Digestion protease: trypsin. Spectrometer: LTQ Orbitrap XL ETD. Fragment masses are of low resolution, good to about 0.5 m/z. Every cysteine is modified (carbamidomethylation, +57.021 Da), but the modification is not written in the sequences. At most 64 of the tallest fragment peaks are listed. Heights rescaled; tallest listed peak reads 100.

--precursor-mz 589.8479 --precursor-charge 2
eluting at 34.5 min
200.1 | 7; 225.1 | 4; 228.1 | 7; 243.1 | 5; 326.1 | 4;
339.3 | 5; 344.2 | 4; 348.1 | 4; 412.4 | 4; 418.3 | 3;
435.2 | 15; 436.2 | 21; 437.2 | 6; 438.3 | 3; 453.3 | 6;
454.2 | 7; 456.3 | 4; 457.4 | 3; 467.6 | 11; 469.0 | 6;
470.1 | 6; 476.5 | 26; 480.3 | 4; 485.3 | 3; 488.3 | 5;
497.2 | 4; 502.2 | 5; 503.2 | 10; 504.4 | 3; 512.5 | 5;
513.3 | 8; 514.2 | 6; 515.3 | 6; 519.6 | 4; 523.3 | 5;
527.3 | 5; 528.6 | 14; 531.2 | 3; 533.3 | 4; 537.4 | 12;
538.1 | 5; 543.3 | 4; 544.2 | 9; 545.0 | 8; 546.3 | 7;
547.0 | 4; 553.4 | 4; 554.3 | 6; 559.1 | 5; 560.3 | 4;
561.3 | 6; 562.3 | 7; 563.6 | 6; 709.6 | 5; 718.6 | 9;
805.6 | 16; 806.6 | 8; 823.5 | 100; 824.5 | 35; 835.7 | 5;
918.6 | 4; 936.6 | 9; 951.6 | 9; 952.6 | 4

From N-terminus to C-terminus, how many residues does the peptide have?
Number of residues: 11.

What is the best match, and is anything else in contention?
NLKPGVLLTHS
Match confidence: firm, 99%

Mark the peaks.
y2 at 243.1 | y3 at 344.2 | y8 at 823.5 | y9 at 951.6 | y9^2 at 476.5 | b2 at 228.1 | b4 at 453.3 | b8 at 835.7 | b9 at 936.6 | b10^2 at 537.4 | y2-18 at 225.1 | y8-18 at 805.6 | b4-18 at 435.2 | b4-17 at 436.2 | b9-18 at 918.6 | a2 at 200.1 | b4-17 isotope at 437.2 | y8-18 isotope at 806.6 | y8 isotope at 824.5 | y9 isotope at 952.6

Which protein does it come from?
Putative Mitochondrial outer membrane protein porin (C4B63_34g297, A0A2V2VBP0), residues 262 to 272; number of other genes with the same peptide: 12.

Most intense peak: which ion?
The signal at m/z 823.5 is annotated y8: the last 8 residues (PGVLLTHS), charge 1+.

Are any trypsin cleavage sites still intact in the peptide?
It has none.

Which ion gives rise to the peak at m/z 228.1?
At m/z 228.1 the ion is b2, which denotes the first 2 residues (NL), charge 1+.